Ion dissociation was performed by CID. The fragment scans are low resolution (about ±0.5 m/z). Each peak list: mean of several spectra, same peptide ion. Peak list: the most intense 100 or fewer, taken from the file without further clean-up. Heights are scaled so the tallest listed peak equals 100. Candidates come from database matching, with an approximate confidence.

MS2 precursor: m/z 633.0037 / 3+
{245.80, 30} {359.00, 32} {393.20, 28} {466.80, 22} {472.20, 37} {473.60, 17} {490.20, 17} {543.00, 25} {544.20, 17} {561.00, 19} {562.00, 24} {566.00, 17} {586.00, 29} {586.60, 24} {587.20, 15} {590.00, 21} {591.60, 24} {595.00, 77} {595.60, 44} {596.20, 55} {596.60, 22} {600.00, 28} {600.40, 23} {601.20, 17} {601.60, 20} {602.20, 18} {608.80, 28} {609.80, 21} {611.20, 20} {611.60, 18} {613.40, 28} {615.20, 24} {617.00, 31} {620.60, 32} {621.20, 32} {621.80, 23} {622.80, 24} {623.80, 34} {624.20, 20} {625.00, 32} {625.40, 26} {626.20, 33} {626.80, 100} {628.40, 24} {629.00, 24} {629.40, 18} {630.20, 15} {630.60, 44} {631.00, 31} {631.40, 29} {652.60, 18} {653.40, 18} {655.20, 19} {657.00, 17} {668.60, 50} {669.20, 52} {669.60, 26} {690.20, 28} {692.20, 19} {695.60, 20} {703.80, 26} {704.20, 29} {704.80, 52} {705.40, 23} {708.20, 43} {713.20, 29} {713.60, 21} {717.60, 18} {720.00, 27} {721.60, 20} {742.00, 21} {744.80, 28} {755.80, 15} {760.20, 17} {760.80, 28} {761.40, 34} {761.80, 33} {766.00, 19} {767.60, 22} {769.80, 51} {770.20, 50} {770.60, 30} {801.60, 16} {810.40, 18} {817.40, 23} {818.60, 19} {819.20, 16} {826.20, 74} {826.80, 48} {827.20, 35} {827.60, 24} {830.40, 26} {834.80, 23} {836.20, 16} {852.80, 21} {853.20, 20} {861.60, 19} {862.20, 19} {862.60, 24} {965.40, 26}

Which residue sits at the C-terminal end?
Arginine, R.

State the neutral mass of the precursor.
That works out to 1895.989 Da: (m/z − 1.00728) × 3.

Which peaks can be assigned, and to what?
359.00 is y3 +LAR, 472.20 is y4 +L, 600.40 is y5 +Q, 466.80 is y8^2 +FGQ, 595.00 is y10^2 +EQ, 669.20 is y11^2 +F, 490.20 is b5, 708.20 is b7 +AF, 965.40 is b9 +EQ, 713.20 is b13^2, 769.80 is b14^2 +L, 826.20 is b15^2 +L, 690.20 is b7-18, 245.80 is y2 or b5^2, 704.20 is y12^2 or b13-18^2, 760.80 is y13^2 or b14-18^2

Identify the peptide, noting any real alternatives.
AGTFLAFEQFGQQLLAR
How sure: confident

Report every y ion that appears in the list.
y3, y4, y5, y8, y10 and y11.

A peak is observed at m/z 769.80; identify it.
m/z 769.80 is due to b14^2, that is, the first 14 residues (AGTFLAFEQFGQQL), charge 2+.